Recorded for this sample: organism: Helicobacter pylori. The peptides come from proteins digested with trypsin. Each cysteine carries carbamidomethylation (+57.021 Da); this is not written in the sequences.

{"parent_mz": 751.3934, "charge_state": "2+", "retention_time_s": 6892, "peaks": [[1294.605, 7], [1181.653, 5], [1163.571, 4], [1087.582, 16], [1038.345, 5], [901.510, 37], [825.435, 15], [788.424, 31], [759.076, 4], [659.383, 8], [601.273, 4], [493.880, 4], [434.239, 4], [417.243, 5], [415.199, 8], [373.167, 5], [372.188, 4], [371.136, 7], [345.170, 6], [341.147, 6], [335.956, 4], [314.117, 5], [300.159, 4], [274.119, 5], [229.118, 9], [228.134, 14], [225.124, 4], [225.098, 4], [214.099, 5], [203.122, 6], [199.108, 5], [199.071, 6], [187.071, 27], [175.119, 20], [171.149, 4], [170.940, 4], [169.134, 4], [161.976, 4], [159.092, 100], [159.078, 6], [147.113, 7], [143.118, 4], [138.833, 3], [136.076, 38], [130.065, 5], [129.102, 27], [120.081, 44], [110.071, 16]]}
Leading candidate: IDWWLENKLER
Confidence in the match: 0.99
Not ruled out: none in contention
Mods: none | Error: -0.2 ppm | Matched intensity: 45% | Cleavages seen: 7 of 10 | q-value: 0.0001 | Order taken from the database: I1-D2, N7-K8, L9-E10
Peak annotations: 159.092 [imm(W)] | 175.119 [y1] | 229.118 [b2] | 345.170 [internal WW-CO] | 372.188 [internal ENK] | 373.167 [internal WW] | 415.199 [b3] | 417.243 [y3] | 601.273 [b4] | 659.383 [y5] | 788.424 [y6] | 901.510 [y7] | 1087.582 [y8]